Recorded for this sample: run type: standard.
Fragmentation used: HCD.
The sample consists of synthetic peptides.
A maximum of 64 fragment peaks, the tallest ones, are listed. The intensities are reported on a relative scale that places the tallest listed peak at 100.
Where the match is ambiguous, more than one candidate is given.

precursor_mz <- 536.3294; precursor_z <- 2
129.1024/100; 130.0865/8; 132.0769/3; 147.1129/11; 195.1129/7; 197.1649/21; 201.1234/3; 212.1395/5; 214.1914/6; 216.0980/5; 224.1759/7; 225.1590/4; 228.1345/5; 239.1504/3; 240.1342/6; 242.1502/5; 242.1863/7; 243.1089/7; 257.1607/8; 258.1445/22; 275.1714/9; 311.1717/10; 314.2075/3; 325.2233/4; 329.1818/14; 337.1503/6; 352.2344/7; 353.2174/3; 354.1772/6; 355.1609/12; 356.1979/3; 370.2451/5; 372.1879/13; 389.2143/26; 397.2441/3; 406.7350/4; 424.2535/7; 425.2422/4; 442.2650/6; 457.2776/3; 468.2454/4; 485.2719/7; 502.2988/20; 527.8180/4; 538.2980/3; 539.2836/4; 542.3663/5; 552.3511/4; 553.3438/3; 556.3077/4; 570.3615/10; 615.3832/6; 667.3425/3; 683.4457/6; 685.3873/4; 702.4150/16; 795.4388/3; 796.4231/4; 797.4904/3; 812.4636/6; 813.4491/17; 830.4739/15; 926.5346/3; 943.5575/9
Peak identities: 129.1024 = y1-H2O | 130.0865 = y1-NH3 | 147.1129 = y1 | 201.1234 = int SI | 214.1914 = a2 | 216.0980 = int QS | 224.1759 = b2-H2O | 225.1590 = b2-NH3 | 228.1345 = int LN | 242.1502 = int IQ | 242.1863 = b2 | 243.1089 = int NQ | 257.1607 = y2-H2O | 258.1445 = y2-NH3 | 275.1714 = y2 | 311.1717 = int IQS-H2O | 314.2075 = int SIL | 329.1818 = int IQS | 352.2344 = b3-H2O | 353.2174 = b3-NH3 | 370.2451 = b3 | 372.1879 = y3-NH3 | 389.2143 = y3 | 406.7350 = y7-H2O++ | 442.2650 = int IQSI | 457.2776 = b4 | 485.2719 = y4-NH3 | 502.2988 = y4 | 527.8180 = precursor-NH3++ | 542.3663 = a5 | 552.3511 = b5-H2O | 570.3615 = b5 | 615.3832 = y5 | 683.4457 = b6 | 685.3873 = y6-NH3 | 702.4150 = y6 | 797.4904 = b7 | 812.4636 = y7-H2O | 813.4491 = y7-NH3 | 830.4739 = y7 | 926.5346 = y8-NH3 | 943.5575 = y8
Assignment: KIQSILNQK
Estimated confidence: almost certain
Elemental formula: C47H86N14O14
Calculated mass: 1070.6448 Da
Backbone bonds with an ion: 8 of 8
Observed mass: 1070.644 Da